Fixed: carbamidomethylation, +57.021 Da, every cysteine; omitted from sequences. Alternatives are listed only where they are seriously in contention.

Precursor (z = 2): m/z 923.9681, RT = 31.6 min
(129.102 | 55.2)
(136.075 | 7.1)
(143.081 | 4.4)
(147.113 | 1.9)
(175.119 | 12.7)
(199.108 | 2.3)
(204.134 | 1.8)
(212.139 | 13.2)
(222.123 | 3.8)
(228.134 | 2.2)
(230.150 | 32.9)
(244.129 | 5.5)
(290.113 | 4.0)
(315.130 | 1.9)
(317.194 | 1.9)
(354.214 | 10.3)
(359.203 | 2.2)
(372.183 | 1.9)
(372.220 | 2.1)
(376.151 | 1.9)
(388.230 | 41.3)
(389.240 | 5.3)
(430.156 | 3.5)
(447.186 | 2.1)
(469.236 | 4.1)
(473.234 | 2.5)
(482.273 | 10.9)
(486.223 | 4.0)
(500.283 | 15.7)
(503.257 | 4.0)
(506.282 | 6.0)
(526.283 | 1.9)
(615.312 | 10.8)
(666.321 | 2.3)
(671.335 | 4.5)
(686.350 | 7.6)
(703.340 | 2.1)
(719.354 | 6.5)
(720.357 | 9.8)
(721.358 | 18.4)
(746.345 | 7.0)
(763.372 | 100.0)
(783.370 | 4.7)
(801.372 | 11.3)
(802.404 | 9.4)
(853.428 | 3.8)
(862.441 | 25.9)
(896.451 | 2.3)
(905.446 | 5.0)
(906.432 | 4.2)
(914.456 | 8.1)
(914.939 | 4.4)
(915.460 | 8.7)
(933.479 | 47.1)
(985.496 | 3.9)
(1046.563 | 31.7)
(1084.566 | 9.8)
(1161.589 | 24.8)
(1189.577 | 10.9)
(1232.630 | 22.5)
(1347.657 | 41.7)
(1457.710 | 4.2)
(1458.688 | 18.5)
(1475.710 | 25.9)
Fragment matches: {"175.119": "y1", "317.194": "y3", "388.230": "y4", "503.257": "y5", "666.321": "y6", "763.372": "y7", "862.441": "y8", "933.479": "y9", "1046.563": "y10", "1161.589": "y11", "1232.630": "y12", "1347.657": "y13", "1475.710": "y14", "802.404": "y15++", "143.081": "b2", "244.129": "b3", "372.220": "b4", "500.283": "b5", "615.312": "b6", "686.350": "b7", "801.372": "b8", "914.456": "b9", "985.496": "b10", "1084.566": "b11", "746.345": "y7-NH3", "1457.710": "y14-H2O", "1458.688": "y14-NH3", "354.214": "b4-H2O", "482.273": "b5-H2O", "783.370": "b8-H2O", "896.451": "b9-H2O", "721.358": "b14-H2O++", "915.460": "parent-NH3++", "212.139": "int. TK-H2O", "230.150": "int. TK", "315.130": "int. QDA", "376.151": "int. PYD", "430.156": "int. QDAD", "447.186": "int. PYDA", "473.234": "int. TKQD", "136.075": "imm Y"}
Suggested sequence: AATKQDADIAVPYDAAAR
Est. probability: 0.99
Next best: none close
Mods: none; Formula: C79H127N23O28; Precursor mass error: -0.2 ppm; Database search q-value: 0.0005; Protein match: Cathepsin propeptide inhibitor domain-containing protein (PTTT1_LOCUS477, A0A8J9S156); Protein's organism: Phaeodactylum tricornutum; Measured neutral mass: 1845.922 Da

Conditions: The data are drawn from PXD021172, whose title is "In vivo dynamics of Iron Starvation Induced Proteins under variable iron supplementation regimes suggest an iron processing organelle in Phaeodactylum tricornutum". The material is from Phaeodactylum tricornutum. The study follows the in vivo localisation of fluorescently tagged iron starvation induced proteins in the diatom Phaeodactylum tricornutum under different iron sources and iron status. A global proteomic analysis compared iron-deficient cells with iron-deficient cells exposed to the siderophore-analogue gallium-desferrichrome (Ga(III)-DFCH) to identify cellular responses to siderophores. Experimental condition: material: cells. Proteolysis was carried out with trypsin. Data were collected on Q Exactive Plus.